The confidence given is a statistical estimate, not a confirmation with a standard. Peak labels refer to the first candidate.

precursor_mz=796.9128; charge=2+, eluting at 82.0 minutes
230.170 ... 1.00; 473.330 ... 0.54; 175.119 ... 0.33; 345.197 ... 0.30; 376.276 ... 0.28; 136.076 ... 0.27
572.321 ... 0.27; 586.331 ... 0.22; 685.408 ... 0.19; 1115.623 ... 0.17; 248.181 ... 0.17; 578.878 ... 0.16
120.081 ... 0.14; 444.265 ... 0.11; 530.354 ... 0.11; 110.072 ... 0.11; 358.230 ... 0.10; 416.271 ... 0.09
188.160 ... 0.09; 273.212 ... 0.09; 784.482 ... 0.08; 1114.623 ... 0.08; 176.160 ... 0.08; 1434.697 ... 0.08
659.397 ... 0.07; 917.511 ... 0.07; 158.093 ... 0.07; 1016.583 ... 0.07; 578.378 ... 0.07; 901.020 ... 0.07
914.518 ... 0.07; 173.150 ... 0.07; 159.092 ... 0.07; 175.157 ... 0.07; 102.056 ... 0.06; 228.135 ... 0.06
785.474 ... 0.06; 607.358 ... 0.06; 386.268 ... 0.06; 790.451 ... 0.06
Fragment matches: 175.119: y1 | 607.358: y5 | 158.093: y1-NH3 | 102.056: Imm-E | 120.081: Imm-F | 136.076: Imm-Y | 230.170: intact tag
Likeliest peptide: [TMT6plex]-TSFYEEYGVIR [0.60] or something else [0.40]

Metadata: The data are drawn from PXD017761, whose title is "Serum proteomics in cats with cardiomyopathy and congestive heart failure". Taxon: Felis catus. Conditions of this sample: material: serum. The protease used was trypsin. These spectra were measured on Q Exactive.